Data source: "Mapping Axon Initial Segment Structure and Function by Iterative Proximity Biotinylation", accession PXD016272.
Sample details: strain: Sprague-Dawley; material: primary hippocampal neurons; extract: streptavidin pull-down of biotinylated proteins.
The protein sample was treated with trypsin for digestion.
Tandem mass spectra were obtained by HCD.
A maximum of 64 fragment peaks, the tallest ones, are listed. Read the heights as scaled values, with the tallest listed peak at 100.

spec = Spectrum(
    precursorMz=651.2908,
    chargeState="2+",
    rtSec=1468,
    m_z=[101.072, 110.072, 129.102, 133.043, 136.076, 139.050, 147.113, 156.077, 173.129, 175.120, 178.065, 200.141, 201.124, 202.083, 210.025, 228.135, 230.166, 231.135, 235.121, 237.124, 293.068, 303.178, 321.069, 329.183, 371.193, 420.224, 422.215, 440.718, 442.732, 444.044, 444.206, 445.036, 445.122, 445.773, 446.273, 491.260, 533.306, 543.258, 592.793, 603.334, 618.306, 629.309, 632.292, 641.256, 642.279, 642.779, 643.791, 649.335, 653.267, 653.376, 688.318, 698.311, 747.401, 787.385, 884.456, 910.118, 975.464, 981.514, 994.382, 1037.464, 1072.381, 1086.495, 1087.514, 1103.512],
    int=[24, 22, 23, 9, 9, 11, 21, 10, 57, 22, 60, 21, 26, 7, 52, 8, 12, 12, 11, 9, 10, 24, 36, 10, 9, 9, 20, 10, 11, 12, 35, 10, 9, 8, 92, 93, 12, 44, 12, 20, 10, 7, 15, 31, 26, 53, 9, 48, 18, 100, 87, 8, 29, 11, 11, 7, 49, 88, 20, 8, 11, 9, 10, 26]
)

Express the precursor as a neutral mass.
1300.567 Da [(m/z − 1.00728) × 2].

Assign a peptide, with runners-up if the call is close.
C(cam)C(cam)PHDVLSGTR (prob. 0.99)

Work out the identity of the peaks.
110.07 imm(H)
133.04 a1+
175.12 y1+
321.07 b2+
420.22 y4+
442.73 y8++
491.26 y9++
533.31 y5+
642.78 prec-NH3++
649.34 int PHDVLS
747.40 y7+
884.46 y8+
981.51 y9+

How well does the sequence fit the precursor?
Theoretical m/z = 651.2899, thus error = +1.4 ppm.